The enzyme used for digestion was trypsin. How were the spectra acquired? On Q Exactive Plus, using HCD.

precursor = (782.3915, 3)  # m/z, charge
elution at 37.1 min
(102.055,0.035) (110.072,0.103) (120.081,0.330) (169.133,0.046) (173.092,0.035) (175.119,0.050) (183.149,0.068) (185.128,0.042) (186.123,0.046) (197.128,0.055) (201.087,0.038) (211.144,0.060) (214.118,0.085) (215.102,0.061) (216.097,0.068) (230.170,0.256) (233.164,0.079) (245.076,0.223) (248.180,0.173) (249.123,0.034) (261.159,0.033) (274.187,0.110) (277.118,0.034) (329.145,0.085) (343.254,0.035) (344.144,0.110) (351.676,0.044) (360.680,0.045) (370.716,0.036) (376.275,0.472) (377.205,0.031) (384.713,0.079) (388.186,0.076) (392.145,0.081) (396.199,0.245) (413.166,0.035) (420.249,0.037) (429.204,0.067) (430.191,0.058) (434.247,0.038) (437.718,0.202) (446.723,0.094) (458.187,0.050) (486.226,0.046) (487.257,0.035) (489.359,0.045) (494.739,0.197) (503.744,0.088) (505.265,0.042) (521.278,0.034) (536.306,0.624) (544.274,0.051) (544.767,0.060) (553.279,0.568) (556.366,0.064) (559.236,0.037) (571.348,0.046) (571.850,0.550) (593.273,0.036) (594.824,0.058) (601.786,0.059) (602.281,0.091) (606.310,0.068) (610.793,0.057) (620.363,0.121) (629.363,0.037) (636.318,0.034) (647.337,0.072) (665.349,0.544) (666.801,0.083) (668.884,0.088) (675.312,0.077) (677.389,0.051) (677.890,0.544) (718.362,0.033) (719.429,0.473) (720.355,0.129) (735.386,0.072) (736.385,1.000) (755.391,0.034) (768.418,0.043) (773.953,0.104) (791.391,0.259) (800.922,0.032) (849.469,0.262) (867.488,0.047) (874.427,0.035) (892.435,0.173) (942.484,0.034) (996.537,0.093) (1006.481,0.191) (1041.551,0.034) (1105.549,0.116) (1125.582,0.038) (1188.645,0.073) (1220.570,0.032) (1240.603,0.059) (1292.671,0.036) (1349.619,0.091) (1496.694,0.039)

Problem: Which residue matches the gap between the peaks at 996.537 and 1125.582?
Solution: A difference of 129.045 is observed; it matches glutamate (E), residue mass 129.043.

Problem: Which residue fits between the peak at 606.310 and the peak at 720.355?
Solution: The step is 114.045; asparagine (N) has residue mass 114.043 and matches it.

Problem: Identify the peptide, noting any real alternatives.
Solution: (+229.16)-M(+15.99)QTNATNVDEFIAEC(+57.02)K(+229.16) 0.99

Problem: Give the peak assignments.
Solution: 102.055 = Imm-E, 120.081 = Imm-F, 230.170 = cleaved tag, 329.145 = int NVD, 344.144 = int VDE, 376.275 = y1, 377.205 = b1, 392.145 = int DEF, 430.191 = int TNVD, 458.187 = int NVDE, 487.257 = b2-H2O, 505.265 = b2, 536.306 = y2, 606.310 = b3, 647.337 = y3-H2O, 665.349 = y3, 720.355 = b4, 736.385 = y4, 791.391 = b5, 849.469 = y5, 874.427 = b6-H2O, 892.435 = b6, 942.484 = b7-CH4SO, 996.537 = y6, 1006.481 = b7, 1041.551 = b8-CH4SO, 1105.549 = b8, 1125.582 = y7, 1220.570 = b9, 1240.603 = y8, 1349.619 = b10, 1496.694 = b11

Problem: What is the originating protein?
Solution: Tetratricopeptide repeat protein (DQK91_19610, A0A6P1ZFD9), residues 1 to 16.

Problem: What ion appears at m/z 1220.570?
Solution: The ion b9 accounts for m/z 1220.570: the first 9 residues (MQTNATNVD), charge 1+.